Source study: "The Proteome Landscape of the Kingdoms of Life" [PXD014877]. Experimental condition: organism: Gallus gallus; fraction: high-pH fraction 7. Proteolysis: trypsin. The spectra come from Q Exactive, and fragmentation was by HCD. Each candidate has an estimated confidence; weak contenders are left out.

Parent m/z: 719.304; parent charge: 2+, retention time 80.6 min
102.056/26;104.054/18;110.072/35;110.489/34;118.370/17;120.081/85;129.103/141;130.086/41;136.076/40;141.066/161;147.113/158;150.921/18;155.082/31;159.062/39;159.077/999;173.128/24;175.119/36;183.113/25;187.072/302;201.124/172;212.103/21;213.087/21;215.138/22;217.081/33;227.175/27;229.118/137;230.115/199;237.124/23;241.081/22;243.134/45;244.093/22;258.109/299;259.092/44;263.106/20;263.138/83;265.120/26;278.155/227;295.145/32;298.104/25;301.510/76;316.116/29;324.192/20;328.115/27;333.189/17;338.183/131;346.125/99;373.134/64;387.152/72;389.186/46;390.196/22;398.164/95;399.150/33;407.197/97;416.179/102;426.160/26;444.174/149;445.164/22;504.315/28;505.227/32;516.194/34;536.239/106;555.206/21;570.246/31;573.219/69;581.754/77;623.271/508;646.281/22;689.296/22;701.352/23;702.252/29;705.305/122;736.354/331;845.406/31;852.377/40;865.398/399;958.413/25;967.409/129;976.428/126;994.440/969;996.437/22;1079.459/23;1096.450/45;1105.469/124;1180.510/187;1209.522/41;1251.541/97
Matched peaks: 147.113: y1, 278.155: y2, 407.197: y3, 536.239: y4, 623.271: y5, 736.354: y6, 865.398: y7, 994.440: y8, 1180.510: y9, 1251.541: y10, 187.072: b2, 258.109: b3, 444.174: b4, 573.219: b5, 702.252: b6, 129.103: y1-H2O, 130.086: y1-NH3, 389.186: y3-H2O, 976.428: y8-H2O, 581.754: y9-H2O++, 426.160: b4-H2O, 555.206: b5-H2O, 159.077: a2, 230.115: a3, 416.179: a4, 173.128: int. IS-CO, 183.113: int. IS-H2O, 201.124: int. IS, 215.138: int. EI-CO, 217.081: int. SE, 241.081: int. EE-H2O, 243.134: int. EI, 259.092: int. EE, 298.104: int. E[Carbamidomethyl]E-H2O, 316.116: int. E[Carbamidomethyl]E, 328.115: int. SEE-H2O, 346.125: int. SEE, 373.134: int. DAE[Carbamidomethyl], 387.152: int. AE[Carbamidomethyl]E, 516.194: int. AE[Carbamidomethyl]EE, 102.056: E immonium, 104.054: M immonium
Candidates, best first:
1) ADAE[Carbamidomethyl]EEISEEMK (strong)
Modified residues: carbamidomethylation on E4; Formula: C57H92N14O27S; Theoretical neutral mass: 1436.5977 Da; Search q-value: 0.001; Taxon: Gallus gallus